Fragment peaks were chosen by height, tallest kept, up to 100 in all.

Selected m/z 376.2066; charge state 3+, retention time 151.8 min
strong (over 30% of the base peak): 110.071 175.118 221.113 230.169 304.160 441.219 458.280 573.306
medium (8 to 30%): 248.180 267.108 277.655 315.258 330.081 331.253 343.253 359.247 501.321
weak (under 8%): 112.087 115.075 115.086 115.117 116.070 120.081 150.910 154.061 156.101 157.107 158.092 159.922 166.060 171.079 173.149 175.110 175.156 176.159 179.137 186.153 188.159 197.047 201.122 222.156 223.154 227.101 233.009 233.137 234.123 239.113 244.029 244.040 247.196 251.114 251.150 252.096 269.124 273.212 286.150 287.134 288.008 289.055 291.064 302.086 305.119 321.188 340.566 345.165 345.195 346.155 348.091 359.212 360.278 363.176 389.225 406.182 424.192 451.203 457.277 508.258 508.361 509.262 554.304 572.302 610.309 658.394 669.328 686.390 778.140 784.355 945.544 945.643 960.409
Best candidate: [+229.1629]-IDDLHER, probability 0.99
Mods: a TMT 6/10/11-plex tag on the N-terminus | Formula: C45[13C]4H80N13[15N]O16 | Calculated monoisotopic mass: 1125.5981 Da | Mass error: -0.1 ppm | Share of listed intensity explained: 77% | Bonds covered: 6 of 6 | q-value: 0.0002 | Source protein: SH2 domain-containing protein (CHLRE_12g489150v5, A0A2K3D274) | Species: Chlamydomonas reinhardtii
Annotation: imm(H) = 110.07 | imm(R-NH3) = 112.09 | y(1)-H2O = 157.11 | y(1)-NH3 = 158.09 | y(1) = 175.12 | y(3)++ = 221.11 | internal LH-CO = 223.15 | cleaved tag = 230.17 | internal HE-CO = 239.11 | internal LH = 251.15 | internal HE = 267.11 | y(4)++ = 277.66 | y(2)-H2O = 286.15 | y(2)-NH3 = 287.13 | y(2) = 304.16 | a(1) = 315.26 | b(1) = 343.25 | y(3)-NH3 = 424.19 | y(3) = 441.22 | b(2) = 458.28 | y(4) = 554.30 | b(3) = 573.31 | a(4) = 658.39 | y(5) = 669.33 | b(4) = 686.39 | y(6) = 784.36

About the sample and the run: In terms of species, the sample is from Chlamydomonas reinhardtii. Conditions of this sample: method: TMT 6-plex, Q Exactive Plus. Digestion enzyme: trypsin. Fragmentation was done with HCD.